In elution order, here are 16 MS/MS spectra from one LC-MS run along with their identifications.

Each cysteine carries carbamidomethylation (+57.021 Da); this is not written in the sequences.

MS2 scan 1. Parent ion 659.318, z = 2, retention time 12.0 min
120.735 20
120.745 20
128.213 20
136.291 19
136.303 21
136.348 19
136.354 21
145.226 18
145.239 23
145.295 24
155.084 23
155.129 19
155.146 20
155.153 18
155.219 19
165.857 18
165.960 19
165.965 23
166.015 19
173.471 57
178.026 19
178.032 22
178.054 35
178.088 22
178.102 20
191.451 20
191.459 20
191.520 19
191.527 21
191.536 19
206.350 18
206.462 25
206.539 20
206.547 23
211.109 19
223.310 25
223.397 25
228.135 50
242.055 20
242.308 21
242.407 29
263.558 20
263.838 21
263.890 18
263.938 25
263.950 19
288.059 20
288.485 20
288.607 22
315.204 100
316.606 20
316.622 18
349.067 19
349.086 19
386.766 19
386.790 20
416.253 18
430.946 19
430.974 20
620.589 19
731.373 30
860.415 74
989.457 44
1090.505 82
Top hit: LNTEENNSTPAK (0.99)
PTMs: none | Molecular formula: C53H88N16O23 | Cleavages seen: 6 of 11 | From protein: Thioredoxin (trxA, Q1PY25) | Protein's organism: Kuenenia stuttgartiensis
Labelled peaks: 315.204: y3, 416.253: y4, 731.373: y7, 860.415: y8, 989.457: y9, 1090.505: y10, 228.135: b2, 211.109: b2-NH3

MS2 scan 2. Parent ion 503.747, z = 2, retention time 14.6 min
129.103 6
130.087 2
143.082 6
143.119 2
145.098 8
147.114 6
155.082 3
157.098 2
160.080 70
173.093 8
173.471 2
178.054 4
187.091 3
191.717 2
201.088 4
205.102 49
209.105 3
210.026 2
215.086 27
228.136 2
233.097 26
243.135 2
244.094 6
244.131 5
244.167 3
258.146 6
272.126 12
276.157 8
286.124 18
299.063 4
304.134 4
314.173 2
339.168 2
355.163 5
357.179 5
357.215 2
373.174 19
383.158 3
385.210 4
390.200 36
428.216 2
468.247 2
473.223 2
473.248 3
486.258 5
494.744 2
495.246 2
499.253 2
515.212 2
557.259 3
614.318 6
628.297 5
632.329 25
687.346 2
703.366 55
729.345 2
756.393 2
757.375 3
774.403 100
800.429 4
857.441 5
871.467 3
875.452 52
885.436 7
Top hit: MTAAEINEK (0.99)
PTMs: none | Molecular formula: C41H71N11O16S | Cleavages seen: 7 of 8 | From protein: SPFH domain / Band 7 family protein (KsCSTR_06150, Q1PZW6) | Protein's organism: Kuenenia stuttgartiensis
Labelled peaks: 147.114: y1, 276.157: y2, 390.200: y3, 632.329: y5, 703.366: y6, 774.403: y7, 875.452: y8, 233.097: b2, 304.134: b3, 129.103: y1-H2O, 130.087: y1-NH3, 258.146: y2-H2O, 373.174: y3-NH3, 486.258: y4-NH3, 614.318: y5-H2O, 756.393: y7-H2O, 757.375: y7-NH3, 857.441: y8-H2O, 215.086: b2-H2O, 286.124: b3-H2O, 205.102: a2, 494.744: prec-H2O 2+, 143.082: int AA, 145.098: int TA-CO, 155.082: int TA-H2O, 173.093: int TA, 201.088: int AE, 228.136: int IN, 243.135: int EI, 244.094: int NE, 244.131: int TAA, 272.126: int AAE, 314.173: int AEI, 339.168: int EIN-H2O, 357.179: int EIN, 385.210: int AAEI, 428.216: int AEIN, 495.246: prec-H2O 2+ iso1

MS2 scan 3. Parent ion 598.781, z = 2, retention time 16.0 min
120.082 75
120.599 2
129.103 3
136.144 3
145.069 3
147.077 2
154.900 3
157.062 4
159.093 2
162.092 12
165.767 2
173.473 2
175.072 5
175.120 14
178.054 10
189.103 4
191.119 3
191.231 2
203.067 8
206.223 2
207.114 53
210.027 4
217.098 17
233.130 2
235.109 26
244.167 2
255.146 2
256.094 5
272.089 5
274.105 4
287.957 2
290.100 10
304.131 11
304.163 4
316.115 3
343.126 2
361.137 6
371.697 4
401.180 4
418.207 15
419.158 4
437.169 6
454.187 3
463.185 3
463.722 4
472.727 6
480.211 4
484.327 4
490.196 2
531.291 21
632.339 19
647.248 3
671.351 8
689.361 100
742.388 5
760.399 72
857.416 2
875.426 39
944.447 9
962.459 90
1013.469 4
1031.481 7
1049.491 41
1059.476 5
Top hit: FSSDAGTINER (0.99)
PTMs: none | Molecular formula: C49H77N15O20 | Cleavages seen: 10 of 10 | From protein: BatD (KsCSTR_19080, Q1Q2F8) | Protein's organism: Kuenenia stuttgartiensis
Labelled peaks: 175.120: y1, 304.163: y2, 418.207: y3, 531.291: y4, 632.339: y5, 689.361: y6, 760.399: y7, 875.426: y8, 962.459: y9, 1049.491: y10, 235.109: b2, 437.169: b4, 401.180: y3-NH3, 671.351: y6-H2O, 742.388: y7-H2O, 371.697: y7-H2O 2+, 857.416: y8-H2O, 944.447: y9-H2O, 472.727: y9-H2O 2+, 1031.481: y10-H2O, 217.098: b2-H2O, 304.131: b3-H2O, 419.158: b4-H2O, 490.196: b5-H2O, 207.114: a2, 147.077: int SS-CO, 157.062: int SS-H2O, 175.072: int SS, 203.067: int SD, 256.094: int SDA-H2O, 272.089: int SSD-H2O, 274.105: int SDA, 290.100: int SSD, 361.137: int SSDA, 120.082: immonium F

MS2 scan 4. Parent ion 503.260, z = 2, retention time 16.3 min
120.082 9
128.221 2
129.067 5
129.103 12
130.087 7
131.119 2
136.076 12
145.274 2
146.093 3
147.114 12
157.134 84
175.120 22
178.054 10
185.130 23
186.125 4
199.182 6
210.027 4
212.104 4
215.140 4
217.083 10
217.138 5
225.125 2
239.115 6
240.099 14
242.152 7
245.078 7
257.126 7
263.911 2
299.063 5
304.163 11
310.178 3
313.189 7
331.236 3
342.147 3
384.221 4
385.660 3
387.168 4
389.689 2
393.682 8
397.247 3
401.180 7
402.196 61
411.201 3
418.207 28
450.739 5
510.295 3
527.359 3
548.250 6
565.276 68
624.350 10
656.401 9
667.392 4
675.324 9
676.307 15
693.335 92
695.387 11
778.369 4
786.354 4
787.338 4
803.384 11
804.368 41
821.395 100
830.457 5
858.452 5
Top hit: ALQQFNER (0.99)
PTMs: none | Molecular formula: C43H68N14O14 | Cleavages seen: 6 of 7
Labelled peaks: 175.120: y1, 304.163: y2, 418.207: y3, 565.276: y4, 693.335: y5, 821.395: y6, 411.201: y6 2+, 185.130: b2, 313.189: b3, 401.180: y3-NH3, 548.250: y4-NH3, 675.324: y5-H2O, 676.307: y5-NH3, 803.384: y6-H2O, 804.368: y6-NH3, 402.196: y6-H2O 2+, 157.134: a2, 242.152: int LQ, 257.126: int QQ, 120.082: immonium F

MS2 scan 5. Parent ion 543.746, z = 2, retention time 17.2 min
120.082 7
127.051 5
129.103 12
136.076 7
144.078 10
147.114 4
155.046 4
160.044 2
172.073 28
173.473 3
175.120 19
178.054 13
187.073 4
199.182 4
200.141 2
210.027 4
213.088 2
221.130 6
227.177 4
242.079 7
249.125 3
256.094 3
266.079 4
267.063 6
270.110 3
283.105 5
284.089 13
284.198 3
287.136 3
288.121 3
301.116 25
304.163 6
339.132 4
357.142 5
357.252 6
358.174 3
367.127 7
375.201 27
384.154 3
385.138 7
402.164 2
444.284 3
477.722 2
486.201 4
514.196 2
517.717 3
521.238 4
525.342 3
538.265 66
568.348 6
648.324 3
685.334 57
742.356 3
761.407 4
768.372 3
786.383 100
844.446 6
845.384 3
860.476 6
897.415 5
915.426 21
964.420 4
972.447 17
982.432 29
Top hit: NGETFYAER (0.99)
PTMs: none | Molecular formula: C47H67N13O17 | Cleavages seen: 8 of 8 | From protein: histidine kinase (KsCSTR_14580, Q1Q1C9) | Protein's organism: Kuenenia stuttgartiensis
Labelled peaks: 175.120: y1, 304.163: y2, 375.201: y3, 538.265: y4, 685.334: y5, 786.383: y6, 915.426: y7, 972.447: y8, 172.073: b2, 301.116: b3, 402.164: b4, 287.136: y2-NH3, 358.174: y3-NH3, 521.238: y4-NH3, 768.372: y6-H2O, 897.415: y7-H2O, 477.722: y8-H2O 2+, 155.046: b2-NH3, 283.105: b3-H2O, 284.089: b3-NH3, 384.154: b4-H2O, 385.138: b4-NH3, 144.078: a2, 187.073: int GE, 221.130: int TF-CO, 249.125: int TF, 270.110: int GET-H2O, 288.121: int GET, 120.082: immonium F, 136.076: immonium Y

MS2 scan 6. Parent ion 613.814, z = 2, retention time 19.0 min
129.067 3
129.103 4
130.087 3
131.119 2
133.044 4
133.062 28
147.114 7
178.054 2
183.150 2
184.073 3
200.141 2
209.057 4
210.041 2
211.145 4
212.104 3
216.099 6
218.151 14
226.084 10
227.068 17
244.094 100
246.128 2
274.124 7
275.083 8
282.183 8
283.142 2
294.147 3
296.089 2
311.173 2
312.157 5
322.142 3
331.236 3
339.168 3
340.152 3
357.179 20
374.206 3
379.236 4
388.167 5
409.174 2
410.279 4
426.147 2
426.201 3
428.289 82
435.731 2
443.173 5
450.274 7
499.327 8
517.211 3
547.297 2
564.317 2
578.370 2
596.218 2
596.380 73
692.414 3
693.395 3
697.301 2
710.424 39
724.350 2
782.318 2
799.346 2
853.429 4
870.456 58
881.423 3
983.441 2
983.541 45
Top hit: DQLCNPAPLAK (0.99)
PTMs: only the fixed ones | Molecular formula: C52H87N15O17S | Cleavages seen: 9 of 10 | From protein: Uncharacterized protein (KsCSTR_32730, Q1Q4L1) | Protein's organism: Kuenenia stuttgartiensis
Labelled peaks: 147.114: y1, 218.151: y2, 331.236: y3, 428.289: y4, 499.327: y5, 596.380: y6, 710.424: y7, 870.456: y8, 435.731: y8 2+, 983.541: y9, 244.094: b2, 357.179: b3, 517.211: b4, 799.346: b7, 129.103: y1-H2O, 130.087: y1-NH3, 200.141: y2-H2O, 410.279: y4-H2O, 693.395: y7-NH3, 853.429: y8-NH3, 226.084: b2-H2O, 227.068: b2-NH3, 339.168: b3-H2O, 340.152: b3-NH3, 782.318: b7-NH3, 216.099: a2, 183.150: int PL-CO, 211.145: int PL, 212.104: int NP, 246.128: int LC-CO, 274.124: int LC, 275.083: int CN, 282.183: int APL, 283.142: int NPA, 379.236: int PAPL, 388.167: int LCN, 443.173: int CNPA, 450.274: int PAPLA, 133.044: immonium C(cam)

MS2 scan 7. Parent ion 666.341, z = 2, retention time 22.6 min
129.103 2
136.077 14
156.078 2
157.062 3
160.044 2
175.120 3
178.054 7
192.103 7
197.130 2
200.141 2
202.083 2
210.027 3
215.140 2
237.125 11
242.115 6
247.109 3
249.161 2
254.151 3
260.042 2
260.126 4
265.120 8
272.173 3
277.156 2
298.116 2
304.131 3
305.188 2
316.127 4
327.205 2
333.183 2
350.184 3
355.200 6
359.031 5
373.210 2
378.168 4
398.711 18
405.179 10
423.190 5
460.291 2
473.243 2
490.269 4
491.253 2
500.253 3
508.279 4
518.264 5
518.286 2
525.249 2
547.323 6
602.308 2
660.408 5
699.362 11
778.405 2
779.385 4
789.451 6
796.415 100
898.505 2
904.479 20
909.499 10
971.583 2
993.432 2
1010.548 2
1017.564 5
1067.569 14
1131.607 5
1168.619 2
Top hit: YTGTLPPSGWPR (0.99)
PTMs: none | Molecular formula: C62H90N16O17 | Cleavages seen: 9 of 11 | From protein: Lipocalin-like domain-containing protein (KsCSTR_01900, Q1PUW4) | Protein's organism: Kuenenia stuttgartiensis
Labelled peaks: 175.120: y1, 272.173: y2, 602.308: y5, 699.362: y6, 350.184: y6 2+, 796.415: y7, 398.711: y7 2+, 909.499: y8, 1010.548: y9, 1067.569: y10, 1168.619: y11, 265.120: b2, 423.190: b4, 778.405: y7-H2O, 779.385: y7-NH3, 247.109: b2-H2O, 304.131: b3-H2O, 405.179: b4-H2O, 518.264: b5-H2O, 237.125: a2, 197.130: int TL-H2O, 215.140: int TL, 242.115: int PSG, 260.126: int TGT, 373.210: int TGTL, 525.249: int PPSGW, 136.077: immonium Y

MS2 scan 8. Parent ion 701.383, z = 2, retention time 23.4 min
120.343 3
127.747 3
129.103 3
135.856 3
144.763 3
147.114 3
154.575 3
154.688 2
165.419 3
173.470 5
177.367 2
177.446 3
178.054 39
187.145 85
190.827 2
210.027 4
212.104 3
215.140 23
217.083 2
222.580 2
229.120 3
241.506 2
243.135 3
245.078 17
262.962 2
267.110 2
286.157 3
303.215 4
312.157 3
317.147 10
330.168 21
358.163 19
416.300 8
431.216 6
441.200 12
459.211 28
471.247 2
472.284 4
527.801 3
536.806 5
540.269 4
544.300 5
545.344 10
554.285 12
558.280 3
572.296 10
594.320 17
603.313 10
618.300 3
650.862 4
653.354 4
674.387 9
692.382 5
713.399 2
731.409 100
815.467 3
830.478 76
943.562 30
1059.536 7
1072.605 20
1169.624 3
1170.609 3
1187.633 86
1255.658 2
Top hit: TIDELVGEELRK (0.99)
PTMs: none | Molecular formula: C60H104N16O22 | Cleavages seen: 11 of 11 | From protein: DNA-directed RNA polymerase subunit beta (rpoB, Q1Q128) | Protein's organism: Kuenenia stuttgartiensis
Labelled peaks: 147.114: y1, 303.215: y2, 416.300: y3, 545.344: y4, 674.387: y5, 731.409: y6, 830.478: y7, 943.562: y8, 472.284: y8 2+, 1072.605: y9, 536.806: y9 2+, 1187.633: y10, 594.320: y10 2+, 650.862: y11 2+, 215.140: b2, 330.168: b3, 459.211: b4, 572.296: b5, 1255.658: b11, 129.103: y1-H2O, 713.399: y6-H2O, 527.801: y9-H2O 2+, 1169.624: y10-H2O, 1170.609: y10-NH3, 312.157: b3-H2O, 441.200: b4-H2O, 554.285: b5-H2O, 653.354: b6-H2O, 187.145: a2, 431.216: a4, 544.300: a5, 692.382: prec-H2O 2+, 217.083: int DE-CO, 229.120: int ID, 243.135: int EL, 245.078: int DE, 358.163: int IDE, 471.247: int IDEL

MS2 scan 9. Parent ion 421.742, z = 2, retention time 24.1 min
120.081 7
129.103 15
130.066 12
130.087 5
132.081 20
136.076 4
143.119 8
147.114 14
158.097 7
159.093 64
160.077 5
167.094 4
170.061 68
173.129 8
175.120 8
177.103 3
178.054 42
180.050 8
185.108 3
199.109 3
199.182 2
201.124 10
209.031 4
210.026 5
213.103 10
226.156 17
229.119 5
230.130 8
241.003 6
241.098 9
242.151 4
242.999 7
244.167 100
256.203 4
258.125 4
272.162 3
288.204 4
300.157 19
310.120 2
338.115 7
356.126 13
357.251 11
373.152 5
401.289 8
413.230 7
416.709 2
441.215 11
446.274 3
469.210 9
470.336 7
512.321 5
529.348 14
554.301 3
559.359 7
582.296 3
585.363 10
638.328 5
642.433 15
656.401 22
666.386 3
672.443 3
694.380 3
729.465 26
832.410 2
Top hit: WADILPK (0.99)
PTMs: none | Molecular formula: C41H63N9O10 | Cleavages seen: 6 of 6 | From protein: Hypothetical (Triheme) protein (KsCSTR_28140, Q1Q0T9) | Protein's organism: Kuenenia stuttgartiensis
Labelled peaks: 147.114: y1, 244.167: y2, 357.251: y3, 470.336: y4, 585.363: y5, 656.401: y6, 258.125: b2, 373.152: b3, 129.103: y1-H2O, 130.087: y1-NH3, 226.156: y2-H2O, 230.130: a2, 413.230: prec-NH3 2+, 300.157: int ADI, 159.093: immonium W

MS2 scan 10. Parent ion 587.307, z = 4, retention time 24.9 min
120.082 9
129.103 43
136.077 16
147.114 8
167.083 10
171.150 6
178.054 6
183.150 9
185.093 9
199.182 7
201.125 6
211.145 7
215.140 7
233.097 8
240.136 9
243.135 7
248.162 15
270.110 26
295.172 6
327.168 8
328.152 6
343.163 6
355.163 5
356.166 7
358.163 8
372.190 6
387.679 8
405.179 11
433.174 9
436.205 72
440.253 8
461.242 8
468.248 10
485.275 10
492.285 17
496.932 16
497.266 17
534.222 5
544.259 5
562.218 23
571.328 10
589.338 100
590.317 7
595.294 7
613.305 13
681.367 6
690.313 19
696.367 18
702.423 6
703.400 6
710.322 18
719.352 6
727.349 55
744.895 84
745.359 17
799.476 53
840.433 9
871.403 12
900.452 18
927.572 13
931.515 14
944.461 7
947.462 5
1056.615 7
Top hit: EMLKENLPGDYEKPLPPFTK (0.99)
PTMs: none | Molecular formula: C108H168N24O32S | Cleavages seen: 11 of 19 | From protein: Cytochrome c domain-containing protein (KsCSTR_31800, A0A6G7GTE2) | Protein's organism: Kuenenia stuttgartiensis
Labelled peaks: 147.114: y1, 248.162: y2, 492.285: y4, 589.338: y5, 295.172: y5 2+, 702.423: y6, 799.476: y7, 927.572: y8, 1056.615: y9, 696.367: y12 2+, 744.895: y13 2+, 496.932: y13 3+, 745.359: b6, 129.103: y1-H2O, 571.328: y5-H2O, 356.166: b3-H2O, 613.305: b5-H2O, 727.349: b6-H2O, 840.433: b7-H2O, 233.097: a2, 183.150: int LP-CO, 211.145: int LP, 270.110: int PGD, 372.190: int KEN, 433.174: int PGDY, 485.275: int LKEN, 562.218: int PGDYE, 690.313: int PGDYEK, 120.082: immonium F, 136.077: immonium Y, 497.266: y13 3+ iso1

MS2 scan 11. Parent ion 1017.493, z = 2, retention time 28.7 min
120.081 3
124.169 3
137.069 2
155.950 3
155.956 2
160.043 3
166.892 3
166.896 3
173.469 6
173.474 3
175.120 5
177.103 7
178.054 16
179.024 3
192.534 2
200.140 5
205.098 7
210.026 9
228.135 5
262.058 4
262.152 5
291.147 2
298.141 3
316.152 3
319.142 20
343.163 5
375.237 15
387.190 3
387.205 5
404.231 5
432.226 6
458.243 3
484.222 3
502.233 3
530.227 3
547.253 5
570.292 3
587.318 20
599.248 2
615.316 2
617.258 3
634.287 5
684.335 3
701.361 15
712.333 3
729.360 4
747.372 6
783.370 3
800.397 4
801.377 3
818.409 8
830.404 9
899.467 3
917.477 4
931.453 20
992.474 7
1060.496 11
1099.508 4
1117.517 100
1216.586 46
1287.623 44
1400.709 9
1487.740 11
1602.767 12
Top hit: GFNIDSLAVGETENPDLSR (0.99)
PTMs: none | Molecular formula: C86H136N24O33 | Cleavages seen: 16 of 18 | From protein: Acetolactate synthase small subunit (ilvN, A0A2C9CJE4) | Protein's organism: Kuenenia stuttgartiensis
Labelled peaks: 175.120: y1, 262.152: y2, 375.237: y3, 587.318: y5, 701.361: y6, 830.404: y7, 931.453: y8, 1060.496: y9, 1117.517: y10, 1216.586: y11, 1287.623: y12, 1400.709: y13, 1487.740: y14, 1602.767: y15, 205.098: b2, 319.142: b3, 432.226: b4, 547.253: b5, 634.287: b6, 747.372: b7, 818.409: b8, 917.477: b9, 570.292: y5-NH3, 684.335: y6-NH3, 1099.508: y10-H2O, 530.227: b5-NH3, 617.258: b6-NH3, 729.360: b7-H2O, 800.397: b8-H2O, 801.377: b8-NH3, 899.467: b9-H2O, 177.103: a2, 291.147: a3, 404.231: a4, 200.140: int NI-CO, 228.135: int NI, 298.141: int IDS-H2O, 316.152: int IDS, 343.163: int NID, 387.190: int DSLA, 120.081: immonium F

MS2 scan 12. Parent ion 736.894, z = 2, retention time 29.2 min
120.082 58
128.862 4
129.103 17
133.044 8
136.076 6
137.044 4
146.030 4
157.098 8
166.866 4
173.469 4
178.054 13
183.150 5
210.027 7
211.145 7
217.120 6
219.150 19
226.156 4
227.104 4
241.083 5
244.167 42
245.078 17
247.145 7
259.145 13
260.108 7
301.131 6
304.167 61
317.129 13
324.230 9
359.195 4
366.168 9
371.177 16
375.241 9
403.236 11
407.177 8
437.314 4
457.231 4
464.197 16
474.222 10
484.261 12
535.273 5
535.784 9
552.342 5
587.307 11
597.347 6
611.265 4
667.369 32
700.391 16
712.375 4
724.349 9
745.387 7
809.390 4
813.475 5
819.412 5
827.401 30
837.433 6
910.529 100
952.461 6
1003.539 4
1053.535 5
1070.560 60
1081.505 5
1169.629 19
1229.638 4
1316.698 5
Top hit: GVFVCPILIDDPK (0.99)
PTMs: only the fixed ones | Molecular formula: C68H109N15O19S | Cleavages seen: 10 of 12
Labelled peaks: 244.167: y2, 359.195: y3, 474.222: y4, 587.307: y5, 700.391: y6, 813.475: y7, 910.529: y8, 1070.560: y9, 535.784: y9 2+, 1169.629: y10, 1316.698: y11, 157.098: b2, 304.167: b3, 403.236: b4, 1229.638: b11, 226.156: y2-H2O, 1053.535: y9-NH3, 129.103: a2, 375.241: a4, 183.150: int PI-CO, 211.145: int PI, 219.150: int VF-CO, 247.145: int VF, 260.108: int VC, 324.230: int PIL, 371.177: int CPI, 407.177: int FVC, 437.314: int PILI, 457.231: int LIDD, 484.261: int CPIL, 552.342: int PILID, 667.369: int PILIDD, 120.082: immonium F, 133.044: immonium C(cam)

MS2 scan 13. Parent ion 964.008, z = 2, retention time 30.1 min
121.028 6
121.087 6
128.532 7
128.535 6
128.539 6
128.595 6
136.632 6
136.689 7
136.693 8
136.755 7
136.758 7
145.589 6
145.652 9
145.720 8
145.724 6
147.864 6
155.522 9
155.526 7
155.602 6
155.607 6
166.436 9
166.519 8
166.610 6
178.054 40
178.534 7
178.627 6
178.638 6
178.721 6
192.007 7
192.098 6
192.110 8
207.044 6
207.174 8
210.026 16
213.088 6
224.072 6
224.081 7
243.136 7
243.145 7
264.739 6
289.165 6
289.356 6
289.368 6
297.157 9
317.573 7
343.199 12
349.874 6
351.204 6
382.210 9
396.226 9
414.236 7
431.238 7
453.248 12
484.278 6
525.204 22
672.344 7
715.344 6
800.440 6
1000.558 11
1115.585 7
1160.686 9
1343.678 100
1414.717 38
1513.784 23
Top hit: GGISVVAPMDSINAAIAANR (0.90)
PTMs: none | Molecular formula: C81H139N25O27S | Cleavages seen: 8 of 19 | From protein: Methyl-accepting chemotaxis protein-like protein (mcp, Q1PXN8) | Protein's organism: Kuenenia stuttgartiensis
Labelled peaks: 289.165: y2, 431.238: y4, 800.440: y8, 1000.558: y10, 1115.585: y11, 1343.678: y13, 672.344: y13 2+, 1414.717: y14, 1513.784: y15, 414.236: b5, 297.157: b4-H2O, 396.226: b5-H2O

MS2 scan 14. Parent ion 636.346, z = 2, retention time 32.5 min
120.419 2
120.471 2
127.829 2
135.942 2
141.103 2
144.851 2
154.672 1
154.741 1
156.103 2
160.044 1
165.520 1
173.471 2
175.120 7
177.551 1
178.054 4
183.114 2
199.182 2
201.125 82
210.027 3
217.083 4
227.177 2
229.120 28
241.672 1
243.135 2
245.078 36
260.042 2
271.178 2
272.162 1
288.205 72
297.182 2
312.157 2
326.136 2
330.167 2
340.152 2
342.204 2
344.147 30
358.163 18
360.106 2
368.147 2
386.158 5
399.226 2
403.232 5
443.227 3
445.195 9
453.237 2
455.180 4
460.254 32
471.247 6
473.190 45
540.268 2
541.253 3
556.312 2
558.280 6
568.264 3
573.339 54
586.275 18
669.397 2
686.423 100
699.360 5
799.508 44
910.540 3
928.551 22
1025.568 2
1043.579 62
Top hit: DIDEIIIGDLR (0.99)
PTMs: none | Molecular formula: C55H94N14O20 | Cleavages seen: 9 of 10 | From protein: Methyltransferase type 11 domain-containing protein (KsCSTR_34860, Q1Q6X6) | Protein's organism: Kuenenia stuttgartiensis
Labelled peaks: 175.120: y1, 288.205: y2, 403.232: y3, 460.254: y4, 573.339: y5, 686.423: y6, 799.508: y7, 928.551: y8, 1043.579: y9, 229.120: b2, 344.147: b3, 473.190: b4, 586.275: b5, 699.360: b6, 271.178: y2-NH3, 443.227: y4-NH3, 556.312: y5-NH3, 669.397: y6-NH3, 910.540: y8-H2O, 1025.568: y9-H2O, 326.136: b3-H2O, 455.180: b4-H2O, 568.264: b5-H2O, 201.125: a2, 445.195: a4, 558.280: a5, 199.182: int II-CO, 217.083: int DE-CO, 227.177: int II, 243.135: int EI, 245.078: int DE, 340.152: int IDE-H2O, 358.163: int IDE, 399.226: int IIGD, 471.247: int IDEI

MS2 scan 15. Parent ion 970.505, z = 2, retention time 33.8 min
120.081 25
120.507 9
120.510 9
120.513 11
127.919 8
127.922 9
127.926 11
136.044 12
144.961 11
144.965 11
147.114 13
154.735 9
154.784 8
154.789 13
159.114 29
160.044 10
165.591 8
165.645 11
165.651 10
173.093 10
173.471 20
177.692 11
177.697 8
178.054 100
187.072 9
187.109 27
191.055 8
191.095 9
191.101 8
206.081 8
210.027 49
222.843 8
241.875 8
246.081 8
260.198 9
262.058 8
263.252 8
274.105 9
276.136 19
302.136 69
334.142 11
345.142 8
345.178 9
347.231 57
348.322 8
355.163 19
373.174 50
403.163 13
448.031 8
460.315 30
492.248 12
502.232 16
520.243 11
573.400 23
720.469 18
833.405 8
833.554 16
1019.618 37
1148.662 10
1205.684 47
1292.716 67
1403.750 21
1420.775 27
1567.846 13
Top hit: SVDAFQSGEGELFLISLK (0.99)
PTMs: none | Molecular formula: C88H138N20O29 | Cleavages seen: 15 of 17
Labelled peaks: 147.114: y1, 260.198: y2, 347.231: y3, 460.315: y4, 573.400: y5, 720.469: y6, 833.554: y7, 1019.618: y9, 1148.662: y10, 1205.684: y11, 1292.716: y12, 1420.775: y13, 1567.846: y14, 187.109: b2, 302.136: b3, 373.174: b4, 520.243: b5, 1403.750: y13-NH3, 355.163: b4-H2O, 502.232: b5-H2O, 159.114: a2, 345.178: a4, 492.248: a5, 187.072: int DA, 274.105: int SGE, 276.136: int FQ, 334.142: int DAF, 120.081: immonium F

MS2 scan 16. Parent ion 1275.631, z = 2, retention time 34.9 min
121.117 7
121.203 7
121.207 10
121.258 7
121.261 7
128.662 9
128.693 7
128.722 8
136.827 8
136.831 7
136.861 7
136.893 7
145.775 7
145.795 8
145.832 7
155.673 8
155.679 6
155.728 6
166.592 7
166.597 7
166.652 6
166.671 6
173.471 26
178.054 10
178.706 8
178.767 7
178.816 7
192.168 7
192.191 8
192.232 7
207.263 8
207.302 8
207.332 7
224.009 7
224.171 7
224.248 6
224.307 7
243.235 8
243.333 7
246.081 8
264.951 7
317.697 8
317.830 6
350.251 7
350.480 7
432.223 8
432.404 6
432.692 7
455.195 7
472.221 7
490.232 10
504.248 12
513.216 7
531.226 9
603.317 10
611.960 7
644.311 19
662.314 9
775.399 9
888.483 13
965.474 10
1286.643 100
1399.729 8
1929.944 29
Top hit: TISYGVPNSTMIPWDILTEEQR (0.90)
PTMs: none | Molecular formula: C113H176N28O37S | Cleavages seen: 7 of 21 | From protein: C-type diheme-containing protein (KsCSTR_49500, Q1PVE1) | Protein's organism: Kuenenia stuttgartiensis
Labelled peaks: 432.223: y3, 662.314: y5, 775.399: y6, 888.483: y7, 1286.643: y10, 1399.729: y11, 1929.944: y16, 965.474: y16 2+, 504.248: b5-H2O, 603.317: b6-H2O, 531.226: int PNSTM, 644.311: int PNSTMI

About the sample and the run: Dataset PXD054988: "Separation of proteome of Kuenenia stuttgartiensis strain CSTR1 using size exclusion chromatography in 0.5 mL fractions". The sample under study is from Candidatus Kuenenia stuttgartensis. The sample: run type: fraction series; strain: CSTR1; material: cell extract; extract: size exclusion fraction F3 (0.5 mL); fraction: F3. The peptides result from digestion with trypsin. Instrument used: Orbitrap Fusion. Fragmentation used: HCD.